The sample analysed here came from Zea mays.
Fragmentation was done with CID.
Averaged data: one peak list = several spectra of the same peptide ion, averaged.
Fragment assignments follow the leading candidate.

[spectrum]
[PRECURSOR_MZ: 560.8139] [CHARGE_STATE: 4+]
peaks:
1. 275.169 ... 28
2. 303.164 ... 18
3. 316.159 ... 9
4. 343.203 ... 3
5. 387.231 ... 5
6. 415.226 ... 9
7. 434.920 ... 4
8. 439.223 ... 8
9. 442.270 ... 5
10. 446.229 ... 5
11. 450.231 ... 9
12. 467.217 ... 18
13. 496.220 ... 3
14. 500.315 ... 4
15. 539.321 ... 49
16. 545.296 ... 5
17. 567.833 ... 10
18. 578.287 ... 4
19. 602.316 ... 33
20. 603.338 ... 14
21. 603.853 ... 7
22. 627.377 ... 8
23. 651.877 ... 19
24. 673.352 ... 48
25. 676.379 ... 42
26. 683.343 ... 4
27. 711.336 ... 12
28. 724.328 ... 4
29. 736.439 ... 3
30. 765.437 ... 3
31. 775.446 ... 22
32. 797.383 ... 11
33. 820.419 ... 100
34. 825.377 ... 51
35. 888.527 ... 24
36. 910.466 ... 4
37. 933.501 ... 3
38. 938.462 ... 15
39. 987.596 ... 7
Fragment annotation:
mz,ion
316.159,PAF internal
343.203,y3
415.226,PAFV internal
434.920,y12+++
439.223,a4
442.270,y4
467.217,b4
496.220,HPFN internal
539.321,y5
567.833,y10++
627.377,PAFVLV internal
651.877,y12++
676.379,y6
683.343,a6
711.336,b6
765.437,y14++
775.446,y7
797.383,a7
825.377,b7
888.527,y8
910.466,a8
938.462,b8
987.596,y9
Proposed sequence: TDLHPFNIPAFVLVHPVAPR
Confidence: 99%
Also possible: -
PTMs: none
Chemical formula: C107H162N28O25
Calculated monoisotopic mass: 2239.2266 Da